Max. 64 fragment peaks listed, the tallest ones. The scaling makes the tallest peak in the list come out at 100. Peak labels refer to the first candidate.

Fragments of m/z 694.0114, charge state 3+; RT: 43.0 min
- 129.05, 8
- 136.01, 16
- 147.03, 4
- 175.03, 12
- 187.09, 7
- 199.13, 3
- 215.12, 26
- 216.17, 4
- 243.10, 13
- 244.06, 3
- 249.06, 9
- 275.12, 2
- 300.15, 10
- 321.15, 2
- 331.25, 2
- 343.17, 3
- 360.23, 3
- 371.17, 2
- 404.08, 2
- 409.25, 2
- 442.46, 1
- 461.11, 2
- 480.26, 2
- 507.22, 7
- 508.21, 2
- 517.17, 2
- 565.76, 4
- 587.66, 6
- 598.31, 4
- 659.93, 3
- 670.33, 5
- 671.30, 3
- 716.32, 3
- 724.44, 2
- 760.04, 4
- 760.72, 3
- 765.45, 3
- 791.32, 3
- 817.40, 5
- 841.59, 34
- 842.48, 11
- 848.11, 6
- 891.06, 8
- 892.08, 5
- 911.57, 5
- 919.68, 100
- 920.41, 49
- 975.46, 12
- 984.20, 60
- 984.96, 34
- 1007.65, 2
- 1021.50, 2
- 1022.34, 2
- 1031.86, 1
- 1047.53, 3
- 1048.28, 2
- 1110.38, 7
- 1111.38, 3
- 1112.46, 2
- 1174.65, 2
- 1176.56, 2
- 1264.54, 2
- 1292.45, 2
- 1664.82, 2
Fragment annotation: 175.03: y1 | 360.23: y3 | 507.22: y4 | 670.33: y5 | 817.40: y6 | 409.25: y6²⁺ | 1047.53: y8 | 1176.56: y9 | 724.44: y11²⁺ | 760.04: y12²⁺ | 841.59: y13²⁺ | 891.06: y14²⁺ | 919.68: y15²⁺ | 984.20: y16²⁺ | 243.10: b2 | 300.15: b3 | 517.17: b9²⁺ | 343.17: y3-NH3 | 1664.82: y13-NH3 | 215.12: a2 | 371.17: a4 | 975.46: y16-NH3²⁺ or y16-H2O²⁺ | 136.01: Y immonium
Assignment: IEGVYARDETEFYFGKR
Match confidence: 0.99
Mods: none | Molecular formula: C95H138N24O29 | Calculated monoisotopic mass: 2079.0062 Da | Explained intensity: 60% | Bond coverage: 13 of 16

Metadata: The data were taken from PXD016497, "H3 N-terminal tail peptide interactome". Taxonomy: Xenopus laevis. Experimental condition: material: egg extract; extract: biotinylated H3.3 N-terminal tail peptide pull-down, streptavidin beads. Protease used: trypsin. The measurements used Orbitrap Fusion as the mass spectrometer and HCD for fragmentation. Fragments were measured at unit resolution, so match them within 0.5 m/z.